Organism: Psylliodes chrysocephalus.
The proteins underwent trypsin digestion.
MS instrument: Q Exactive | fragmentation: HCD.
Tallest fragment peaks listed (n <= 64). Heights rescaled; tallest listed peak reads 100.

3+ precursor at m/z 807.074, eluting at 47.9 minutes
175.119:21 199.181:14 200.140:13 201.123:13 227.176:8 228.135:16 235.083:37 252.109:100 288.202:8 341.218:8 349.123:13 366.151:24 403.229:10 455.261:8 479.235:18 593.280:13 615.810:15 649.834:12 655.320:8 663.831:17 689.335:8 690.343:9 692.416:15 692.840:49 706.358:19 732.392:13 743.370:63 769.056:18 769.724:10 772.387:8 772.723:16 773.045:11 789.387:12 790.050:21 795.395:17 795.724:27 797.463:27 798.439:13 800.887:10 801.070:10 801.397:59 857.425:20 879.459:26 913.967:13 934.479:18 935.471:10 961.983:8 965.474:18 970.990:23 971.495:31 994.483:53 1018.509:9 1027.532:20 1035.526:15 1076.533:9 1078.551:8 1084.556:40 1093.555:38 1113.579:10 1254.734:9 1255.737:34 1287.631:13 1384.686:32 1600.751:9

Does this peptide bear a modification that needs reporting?
No modifications to list.

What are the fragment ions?
175.119: y1 +R; 403.229: y3 +VE; 732.392: y6 +TVE; 879.459: y7 +F; 994.483: y8 +D; 1093.555: y9 +V; 615.810: y10++ +H; 1287.631: y11 +G; 1384.686: y12 +P; 692.840: y12++; 743.370: y13++ +T; 1600.751: y14 +D; 800.887: y14++; 857.425: y15++ +I; 913.967: y16++ +I; 970.990: y17++ +N; 1027.532: y18++ +I; 1084.556: y19++ +N; 769.056: y20+++ +H; 252.109: b2 +NH; 366.151: b3 +N; 479.235: b4 +I; 593.280: b5 +N; 706.358: b6 +I; 934.479: b8 +ID; 1035.526: b9 +T; 663.831: b12++ +PGH; 1076.533: y9-NH3; 961.983: y17-H2O++; 235.083: b2-NH3; 349.123: b3-NH3; 689.335: b6-NH3; 655.320: b12-NH3++; 935.471: b17-H2O++; 801.070: parent-H2O+++; 801.397: parent-NH3+++; 199.181: int II-CO; 200.140: int NI-CO; 201.123: int TV; 227.176: int II; 228.135: int NI; 341.218: int INI; 455.261: int NINI; 971.495: y17++ isotope

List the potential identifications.
NHNINIIDTPGHVDFTVEVER
Confidence in the match: 0.99
Alternative assignments: none